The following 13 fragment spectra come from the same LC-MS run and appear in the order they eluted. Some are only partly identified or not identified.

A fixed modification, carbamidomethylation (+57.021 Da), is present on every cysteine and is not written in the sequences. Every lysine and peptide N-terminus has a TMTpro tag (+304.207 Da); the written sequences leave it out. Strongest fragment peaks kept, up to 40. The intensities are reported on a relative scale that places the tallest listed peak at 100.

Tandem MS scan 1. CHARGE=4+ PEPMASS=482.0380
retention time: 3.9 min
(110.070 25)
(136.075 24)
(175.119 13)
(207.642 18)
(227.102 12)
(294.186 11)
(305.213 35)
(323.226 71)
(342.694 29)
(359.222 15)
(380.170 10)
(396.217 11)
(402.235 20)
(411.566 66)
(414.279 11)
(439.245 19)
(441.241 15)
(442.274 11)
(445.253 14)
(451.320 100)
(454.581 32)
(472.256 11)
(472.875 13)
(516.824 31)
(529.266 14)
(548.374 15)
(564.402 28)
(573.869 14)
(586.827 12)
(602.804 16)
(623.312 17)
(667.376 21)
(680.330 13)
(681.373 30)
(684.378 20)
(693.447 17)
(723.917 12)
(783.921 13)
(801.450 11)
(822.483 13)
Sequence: GCTGVITLNRPK with an M+1 precursor (prob. 70%) / none of these (prob. 30%)
Interpreted peaks: 451.320 is y1 | 548.374 is y2 | 516.824 is y6²⁺ | 623.312 is b3 | 680.330 is b4 | 305.213 is tag ion

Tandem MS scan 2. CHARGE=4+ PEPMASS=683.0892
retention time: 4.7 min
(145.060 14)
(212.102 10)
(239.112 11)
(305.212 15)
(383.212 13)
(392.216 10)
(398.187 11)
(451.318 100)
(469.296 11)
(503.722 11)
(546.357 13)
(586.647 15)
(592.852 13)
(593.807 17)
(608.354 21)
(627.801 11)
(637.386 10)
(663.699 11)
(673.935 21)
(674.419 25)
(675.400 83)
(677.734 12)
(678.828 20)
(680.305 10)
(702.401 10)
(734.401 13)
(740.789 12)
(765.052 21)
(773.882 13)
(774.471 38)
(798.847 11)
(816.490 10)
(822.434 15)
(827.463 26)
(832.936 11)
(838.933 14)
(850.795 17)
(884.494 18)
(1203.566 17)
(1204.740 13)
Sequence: GLAEVQQDGEAEEGATSDGEK with an M+1 precursor (prob. 85%) / none of these (prob. 15%)
Elemental formula: C100[13C]14H184N26[15N]4O46; Order not fixed by the main ion series: G1-A3, Q6-D18, G19-E20
Interpreted peaks: 451.318 is y1 | 637.386 is y3 | 546.357 is b3 | 675.400 is b4 | 774.471 is b5 | 734.401 is y4-H2O | 305.212 is tag ion

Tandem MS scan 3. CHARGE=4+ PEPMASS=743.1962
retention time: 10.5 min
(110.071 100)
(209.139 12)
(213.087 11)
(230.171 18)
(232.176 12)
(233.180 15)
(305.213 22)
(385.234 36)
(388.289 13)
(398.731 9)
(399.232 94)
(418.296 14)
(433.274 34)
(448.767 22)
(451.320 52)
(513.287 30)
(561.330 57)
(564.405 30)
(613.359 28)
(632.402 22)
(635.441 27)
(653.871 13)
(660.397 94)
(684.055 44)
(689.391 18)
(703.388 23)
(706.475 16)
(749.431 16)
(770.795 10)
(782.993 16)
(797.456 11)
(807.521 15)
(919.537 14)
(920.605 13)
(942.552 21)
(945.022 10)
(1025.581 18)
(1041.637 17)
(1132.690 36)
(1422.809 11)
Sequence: QQVHVELD[-18.0106]VAKPDLTAALK (prob. 75%) / QQVHVE[-18.0106]LDVAKPDLTAALK (prob. 10%) / none of these (prob. 15%)
Interpreted peaks, taking the likeliest candidate: 451.320 is y1 | 564.405 is y2 | 635.441 is y3 | 706.475 is y4 | 807.521 is y5 | 920.605 is y6 | 1132.690 is y8 | 782.993 is y9²⁺ | 770.795 is y16³⁺ | 433.274 is b1 | 561.330 is b2 | 660.397 is b3 | 797.456 is b4 | 399.232 is b4²⁺ | 448.767 is b5²⁺ | 1025.581 is b6 | 513.287 is b6²⁺ | 703.388 is b10²⁺ | 919.537 is b11²⁺ | 613.359 is b11³⁺ | 684.055 is b13³⁺ | 632.402 is a3 | 213.087 is internal PD | 110.071 is immonium H | 305.213 is tag ion

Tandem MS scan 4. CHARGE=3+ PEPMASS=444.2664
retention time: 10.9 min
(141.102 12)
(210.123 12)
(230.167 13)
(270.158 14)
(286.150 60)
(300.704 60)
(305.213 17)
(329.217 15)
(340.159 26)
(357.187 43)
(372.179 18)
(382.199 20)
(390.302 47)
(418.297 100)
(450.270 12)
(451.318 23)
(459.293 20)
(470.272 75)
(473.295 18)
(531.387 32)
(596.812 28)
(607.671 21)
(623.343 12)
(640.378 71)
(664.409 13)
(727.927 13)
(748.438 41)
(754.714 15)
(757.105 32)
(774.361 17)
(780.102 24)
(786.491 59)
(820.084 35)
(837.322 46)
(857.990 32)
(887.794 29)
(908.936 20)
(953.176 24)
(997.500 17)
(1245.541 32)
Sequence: LLCGLLAE[-18.0106]R (prob. 85%) / none of these (prob. 15%)
Elemental formula: C53[13C]7H104N14[15N]2O15S; Order not fixed by the main ion series: E8-R9
Interpreted peaks: 286.150 is y2 | 357.187 is y3 | 470.272 is y4 | 640.378 is y6 | 418.297 is b1 | 531.387 is b2 | 748.438 is b4 | 340.159 is y3-NH3 | 623.343 is y6-NH3 | 390.302 is a1 | 305.213 is tag ion

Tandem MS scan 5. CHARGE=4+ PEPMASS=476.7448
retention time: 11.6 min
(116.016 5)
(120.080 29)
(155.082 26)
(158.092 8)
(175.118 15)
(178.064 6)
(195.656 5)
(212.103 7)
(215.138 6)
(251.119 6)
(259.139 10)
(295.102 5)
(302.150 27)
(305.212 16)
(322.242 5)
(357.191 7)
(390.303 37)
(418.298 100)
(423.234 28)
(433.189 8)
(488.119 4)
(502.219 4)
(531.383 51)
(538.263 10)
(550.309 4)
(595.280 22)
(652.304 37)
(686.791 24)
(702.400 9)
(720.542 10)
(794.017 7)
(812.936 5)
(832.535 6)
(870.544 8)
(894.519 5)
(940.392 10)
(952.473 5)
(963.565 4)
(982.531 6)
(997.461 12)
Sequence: IIPGFMCQGGDFTR with an M+1 precursor (prob. 99%)
Elemental formula: C78[13C]7H132N20[15N]2O23S2; Order not fixed by the main ion series: P3-M6, C7-Q8, F12-T13
Interpreted peaks: 175.118 is y1 | 423.234 is y3 | 538.263 is y4 | 595.280 is y5 | 652.304 is y6 | 940.392 is y8 | 686.791 is y12²⁺ | 418.298 is b1 | 531.383 is b2 | 963.565 is b6 | 158.092 is y1-NH3 | 259.139 is y2-NH3 | 390.303 is a1 | 155.082 is internal PG | 302.150 is internal PGF | 433.189 is internal PGFM | 120.080 is immonium F | 305.212 is tag ion

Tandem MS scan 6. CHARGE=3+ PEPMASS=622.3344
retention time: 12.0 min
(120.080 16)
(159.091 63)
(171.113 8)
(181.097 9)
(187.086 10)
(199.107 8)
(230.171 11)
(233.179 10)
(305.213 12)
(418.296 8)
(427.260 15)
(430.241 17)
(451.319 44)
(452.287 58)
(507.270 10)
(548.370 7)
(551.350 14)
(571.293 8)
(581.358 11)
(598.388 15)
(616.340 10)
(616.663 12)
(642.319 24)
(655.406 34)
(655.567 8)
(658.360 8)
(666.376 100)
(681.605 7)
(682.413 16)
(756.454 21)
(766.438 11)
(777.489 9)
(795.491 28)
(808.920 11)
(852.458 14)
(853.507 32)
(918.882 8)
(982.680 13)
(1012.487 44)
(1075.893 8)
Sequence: FVDWCPTGFK (prob. 99%)
Elemental formula: C76[13C]14H131N15[15N]4O21S; Peptide ends: one end was not made by the enzyme; Order not fixed by the main ion series: none
Interpreted peaks: 451.319 is y1 | 598.388 is y2 | 655.406 is y3 | 756.454 is y4 | 853.507 is y5 | 427.260 is y5²⁺ | 507.270 is y6²⁺ | 452.287 is b1 | 551.350 is b2 | 666.376 is b3 | 852.458 is b4 | 1012.487 is b5 | 581.358 is y2-NH3 | 616.663 is p-NH3³⁺ | 171.113 is internal PT-CO | 181.097 is internal PT-H2O | 199.107 is internal PT | 120.080 is immonium F | 159.091 is immonium W | 305.213 is tag ion

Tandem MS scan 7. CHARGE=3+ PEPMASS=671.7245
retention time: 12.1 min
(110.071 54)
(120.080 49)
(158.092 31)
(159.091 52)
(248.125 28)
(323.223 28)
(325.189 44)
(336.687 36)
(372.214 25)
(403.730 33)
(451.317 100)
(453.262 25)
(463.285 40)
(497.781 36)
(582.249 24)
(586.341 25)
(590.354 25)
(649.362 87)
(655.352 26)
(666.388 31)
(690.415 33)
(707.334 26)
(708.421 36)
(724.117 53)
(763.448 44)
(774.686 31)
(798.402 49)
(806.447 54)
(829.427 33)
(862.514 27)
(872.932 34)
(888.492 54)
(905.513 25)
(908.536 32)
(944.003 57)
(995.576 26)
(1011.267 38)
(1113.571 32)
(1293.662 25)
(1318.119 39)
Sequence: SAWRVISSIEQK with an M+1 precursor (prob. 90%)
Elemental formula: C78[13C]14H152N20[15N]4O25; Order not fixed by the main ion series: S1-A2, R4-I6, S8-I9, E10-Q11
Interpreted peaks: 451.317 is y1 | 708.421 is y3 | 908.536 is y5 | 995.576 is y6 | 463.285 is b2 | 649.362 is b3 | 690.415 is y3-H2O | 159.091 is immonium W

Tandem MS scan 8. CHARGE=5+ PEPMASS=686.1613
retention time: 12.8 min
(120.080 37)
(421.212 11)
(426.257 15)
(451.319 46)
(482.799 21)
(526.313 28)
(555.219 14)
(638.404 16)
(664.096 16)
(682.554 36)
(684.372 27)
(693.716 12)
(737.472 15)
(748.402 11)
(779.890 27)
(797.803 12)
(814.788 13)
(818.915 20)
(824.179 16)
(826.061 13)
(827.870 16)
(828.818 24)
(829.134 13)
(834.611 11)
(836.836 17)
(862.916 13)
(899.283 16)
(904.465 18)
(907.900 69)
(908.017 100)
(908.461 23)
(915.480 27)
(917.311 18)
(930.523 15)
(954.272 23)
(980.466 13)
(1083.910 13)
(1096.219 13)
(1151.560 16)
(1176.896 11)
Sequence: HVGPGVLSMANAGPNTN[+0.9840]GSQFFICTIK (prob. 70%) / HVGPGVLSMANAGPN[+0.9840]TNGSQFFICTIK (prob. 5%) / none of these (prob. 25%)
Interpreted peaks, taking the likeliest candidate: 451.319 is y1 | 426.257 is b6²⁺ | 482.799 is b7²⁺ | 526.313 is b8²⁺ | 684.372 is b11²⁺ | 748.402 is b13²⁺ | 904.465 is b16²⁺ | 682.554 is p-H2O⁵⁺ | 120.080 is immonium F

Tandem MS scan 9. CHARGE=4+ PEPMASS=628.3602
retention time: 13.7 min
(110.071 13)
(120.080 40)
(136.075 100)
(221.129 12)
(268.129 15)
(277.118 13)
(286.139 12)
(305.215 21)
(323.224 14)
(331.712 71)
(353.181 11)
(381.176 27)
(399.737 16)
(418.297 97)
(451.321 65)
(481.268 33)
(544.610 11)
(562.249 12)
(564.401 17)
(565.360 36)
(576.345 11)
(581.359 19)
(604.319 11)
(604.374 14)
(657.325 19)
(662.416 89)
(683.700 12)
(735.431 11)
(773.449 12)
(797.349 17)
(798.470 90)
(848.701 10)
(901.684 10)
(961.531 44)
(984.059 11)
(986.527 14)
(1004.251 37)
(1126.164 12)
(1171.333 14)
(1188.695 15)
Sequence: LPPGEYILVPSTFEPNK with an M+1 precursor (prob. 90%)
Elemental formula: C106[13C]14H187N21[15N]4O32; Order not fixed by the main ion series: P2-E5, I7-E14
Interpreted peaks: 451.321 is y1 | 565.360 is y2 | 662.416 is y3 | 331.712 is y3²⁺ | 418.297 is b1 | 798.470 is b5 | 961.531 is b6 | 773.449 is y4-H2O | 268.129 is internal PST-H2O | 277.118 is internal FE | 286.139 is internal PST | 381.176 is internal PPGE | 562.249 is internal PSTFE | 657.325 is internal PPGEYI | 120.080 is immonium F | 136.075 is immonium Y | 305.215 is tag ion

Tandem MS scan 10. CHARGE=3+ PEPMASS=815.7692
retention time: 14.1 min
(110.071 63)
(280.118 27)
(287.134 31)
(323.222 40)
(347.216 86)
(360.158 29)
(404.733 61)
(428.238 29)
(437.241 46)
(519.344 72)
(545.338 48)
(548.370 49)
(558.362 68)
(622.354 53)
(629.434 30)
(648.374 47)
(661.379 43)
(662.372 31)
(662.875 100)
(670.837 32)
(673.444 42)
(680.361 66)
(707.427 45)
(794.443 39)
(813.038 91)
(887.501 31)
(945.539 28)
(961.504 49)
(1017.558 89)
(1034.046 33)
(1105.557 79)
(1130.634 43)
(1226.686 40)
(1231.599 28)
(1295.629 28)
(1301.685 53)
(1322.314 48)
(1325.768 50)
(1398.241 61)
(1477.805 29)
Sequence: M[+15.9949]GLVSCGPPPELPLAQVFGR (prob. 85%) / none of these (prob. 15%)
Elemental formula: C103[13C]7H178N26[15N]2O30S2; Order not fixed by the main ion series: M1-L3, V4-C6, G7-P8, P10-L12, P13-R20
Interpreted peaks: 887.501 is y8 | 1226.686 is y11 | 662.372 is y12²⁺ | 1477.805 is y14 | 622.354 is b3 | 961.504 is b7-CH4SO

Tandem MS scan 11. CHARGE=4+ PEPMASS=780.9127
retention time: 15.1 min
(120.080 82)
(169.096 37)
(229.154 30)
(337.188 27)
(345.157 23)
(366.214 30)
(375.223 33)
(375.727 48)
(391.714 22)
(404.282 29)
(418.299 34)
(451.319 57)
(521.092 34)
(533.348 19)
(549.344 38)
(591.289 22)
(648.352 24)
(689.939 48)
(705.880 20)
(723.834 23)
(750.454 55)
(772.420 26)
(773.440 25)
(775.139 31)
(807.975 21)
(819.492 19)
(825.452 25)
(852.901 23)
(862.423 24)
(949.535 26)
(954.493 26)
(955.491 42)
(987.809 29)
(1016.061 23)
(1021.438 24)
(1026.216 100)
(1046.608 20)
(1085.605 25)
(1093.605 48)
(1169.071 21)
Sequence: LMFEELRN[+0.9840]ACRGGGVGGFLPAMK with an M+1 precursor (prob. 65%) / LMFEELRNACRGGGVGGFLPAMK with an M+2 precursor (prob. 10%) / none of these (prob. 25%)
Interpreted peaks, taking the likeliest candidate: 451.319 is y1 | 750.454 is y4 | 375.727 is y4²⁺ | 418.299 is b1 | 549.344 is b2 | 825.452 is b4 | 954.493 is b5 | 120.080 is immonium F | 955.491 is b5 isotope

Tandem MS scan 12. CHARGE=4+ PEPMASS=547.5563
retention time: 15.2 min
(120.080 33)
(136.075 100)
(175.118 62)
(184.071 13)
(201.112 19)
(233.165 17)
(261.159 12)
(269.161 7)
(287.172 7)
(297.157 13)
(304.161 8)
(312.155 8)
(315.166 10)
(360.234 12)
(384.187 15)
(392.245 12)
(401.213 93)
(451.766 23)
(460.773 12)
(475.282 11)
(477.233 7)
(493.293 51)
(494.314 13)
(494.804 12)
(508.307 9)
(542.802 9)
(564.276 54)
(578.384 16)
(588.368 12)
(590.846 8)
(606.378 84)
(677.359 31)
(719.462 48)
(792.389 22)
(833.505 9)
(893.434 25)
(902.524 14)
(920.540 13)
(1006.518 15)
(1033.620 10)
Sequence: STLINSLFLTDLYPER with an M+1 precursor (prob. 99%)
Elemental formula: C94[13C]7H161N21[15N]2O30; Order not fixed by the main ion series: none
Interpreted peaks: 175.118 is y1 | 304.161 is y2 | 401.213 is y3 | 201.112 is y3²⁺ | 564.276 is y4 | 677.359 is y5 | 792.389 is y6 | 893.434 is y7 | 1006.518 is y8 | 392.245 is b1 | 493.293 is b2 | 606.378 is b3 | 719.462 is b4 | 833.505 is b5 | 920.540 is b6 | 1033.620 is b7 | 384.187 is y3-NH3 | 475.282 is b2-H2O | 588.368 is b3-H2O | 902.524 is b6-H2O | 578.384 is a3 | 542.802 is p-H2O⁴⁺ | 233.165 is internal LF-CO | 261.159 is internal LF | 297.157 is internal INS-H2O | 315.166 is internal INS | 477.233 is internal FLTD | 120.080 is immonium F | 136.075 is immonium Y

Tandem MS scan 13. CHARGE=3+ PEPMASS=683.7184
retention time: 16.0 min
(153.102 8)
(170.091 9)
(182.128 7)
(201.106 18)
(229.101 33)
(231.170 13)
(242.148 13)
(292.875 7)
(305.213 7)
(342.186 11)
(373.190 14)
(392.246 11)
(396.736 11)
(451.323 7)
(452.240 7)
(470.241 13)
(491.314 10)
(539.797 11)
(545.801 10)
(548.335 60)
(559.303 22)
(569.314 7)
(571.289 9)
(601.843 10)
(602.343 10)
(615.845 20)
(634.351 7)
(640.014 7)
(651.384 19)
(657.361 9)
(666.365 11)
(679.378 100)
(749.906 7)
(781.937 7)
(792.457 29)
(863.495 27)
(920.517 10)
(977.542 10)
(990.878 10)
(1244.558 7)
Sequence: SVGMIAGGTGITPMLQVI (prob. 99%)
Elemental formula: C84[13C]7H158N20[15N]2O26S2; Peptide ends: one end was not made by the enzyme; Order not fixed by the main ion series: T9-Q16, V17-I18
Interpreted peaks: 231.170 is y2 | 392.246 is b1 | 491.314 is b2 | 548.335 is b3 | 679.378 is b4 | 792.457 is b5 | 863.495 is b6 | 920.517 is b7 | 977.542 is b8 | 651.384 is a4 | 201.106 is internal PM-CO | 229.101 is internal PM | 242.148 is internal LQ | 342.186 is internal PML | 373.190 is internal MLQ | 470.241 is internal PMLQ | 569.314 is internal PMLQV | 305.213 is tag ion

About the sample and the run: Sample: Homo sapiens. The sample: run type: fraction series; material: spinal cord tissue; extract: high-pH reversed-phase peptide fraction; fraction: 23. Proteolytic enzyme: trypsin. Data were collected with HCD fragmentation on Orbitrap Astral.